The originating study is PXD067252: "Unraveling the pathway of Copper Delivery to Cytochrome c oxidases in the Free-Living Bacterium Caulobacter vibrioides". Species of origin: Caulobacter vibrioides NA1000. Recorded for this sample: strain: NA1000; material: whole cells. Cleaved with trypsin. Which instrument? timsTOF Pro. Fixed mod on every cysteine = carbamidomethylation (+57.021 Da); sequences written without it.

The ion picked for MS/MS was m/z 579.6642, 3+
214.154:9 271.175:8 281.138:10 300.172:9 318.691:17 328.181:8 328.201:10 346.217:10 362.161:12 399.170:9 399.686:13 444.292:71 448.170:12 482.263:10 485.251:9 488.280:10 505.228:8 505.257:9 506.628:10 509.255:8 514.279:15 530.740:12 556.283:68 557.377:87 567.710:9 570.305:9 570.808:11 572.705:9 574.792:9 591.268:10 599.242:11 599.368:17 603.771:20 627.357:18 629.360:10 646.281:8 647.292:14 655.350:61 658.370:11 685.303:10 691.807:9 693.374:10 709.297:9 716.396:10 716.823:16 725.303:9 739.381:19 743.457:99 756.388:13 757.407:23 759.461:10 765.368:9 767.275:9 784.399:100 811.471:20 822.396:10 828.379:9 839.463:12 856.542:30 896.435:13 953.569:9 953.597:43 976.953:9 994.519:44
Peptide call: RAEAGAVEPLWLVGLR
Estimated probability: 0.99
Runners-up: none in contention
Elemental formula: C79H129N23O21 | Precursor mass error: -1.5 ppm | Intensity explained: 55% | Bond coverage: 8 of 15 | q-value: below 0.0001 | Observed mass: 1735.971 Da | Order taken from the database: R1-G5, V13-R16
Annotated peaks: y2-17 271.175; LW internal 300.172; b7^2+ 328.181; y3-17 328.201; y4 444.292; b5 485.251; b6 556.283; y5 557.377; a7 627.357; b7 655.350; b14-18^2+ 716.396; y6 743.457; b8 784.399; y7 856.542; y8 953.597; b10 994.519